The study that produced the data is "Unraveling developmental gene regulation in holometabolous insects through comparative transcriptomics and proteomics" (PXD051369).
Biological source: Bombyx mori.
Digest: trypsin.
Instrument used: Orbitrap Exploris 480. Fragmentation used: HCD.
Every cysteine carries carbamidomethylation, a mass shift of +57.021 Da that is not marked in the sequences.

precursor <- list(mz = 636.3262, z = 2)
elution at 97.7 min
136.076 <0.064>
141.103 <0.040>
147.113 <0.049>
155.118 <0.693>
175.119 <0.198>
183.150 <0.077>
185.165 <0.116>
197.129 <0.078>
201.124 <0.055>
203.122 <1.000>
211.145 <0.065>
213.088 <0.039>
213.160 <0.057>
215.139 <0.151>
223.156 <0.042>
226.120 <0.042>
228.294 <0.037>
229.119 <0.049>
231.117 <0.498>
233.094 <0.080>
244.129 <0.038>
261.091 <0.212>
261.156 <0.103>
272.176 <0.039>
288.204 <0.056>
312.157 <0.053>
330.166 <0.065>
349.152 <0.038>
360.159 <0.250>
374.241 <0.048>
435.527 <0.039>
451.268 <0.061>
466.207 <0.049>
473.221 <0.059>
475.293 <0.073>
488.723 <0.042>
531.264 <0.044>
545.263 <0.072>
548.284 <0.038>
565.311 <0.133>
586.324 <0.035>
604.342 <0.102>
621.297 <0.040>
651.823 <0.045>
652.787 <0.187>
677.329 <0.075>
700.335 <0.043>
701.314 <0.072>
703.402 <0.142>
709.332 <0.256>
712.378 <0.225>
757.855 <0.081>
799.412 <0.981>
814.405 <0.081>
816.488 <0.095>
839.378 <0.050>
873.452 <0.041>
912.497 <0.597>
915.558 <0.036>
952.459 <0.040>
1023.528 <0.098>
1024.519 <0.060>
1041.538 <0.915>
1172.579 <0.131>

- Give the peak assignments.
  y1 175.12, y2 288.20, y3 451.27, y4 565.31, y5 712.38, y6 799.41, y7 912.50, y8 1041.54, y9 1172.58, b2 231.12, b3 360.16, y4-NH3 548.28, y8-H2O 1023.53, y8-NH3 1024.52, a2 203.12, int(IS) 201.12, int(ME-CO) 233.09, int(ME) 261.09, int(EIS-H2O) 312.16, int(EIS) 330.17, int(SFN) 349.15, Y immonium 136.08

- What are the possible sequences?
  * VMEISFNYLR	99%
Likely interfering peptide: IPSGHEM[Oxidation]ALHVNDPLVIVETLNK [z=4] - y1 147.11, b2 211.15, y2 261.16, y3 374.24, b6 621.30, y6 703.40, y7 816.49, b8 839.38, y8 915.56, b9 952.46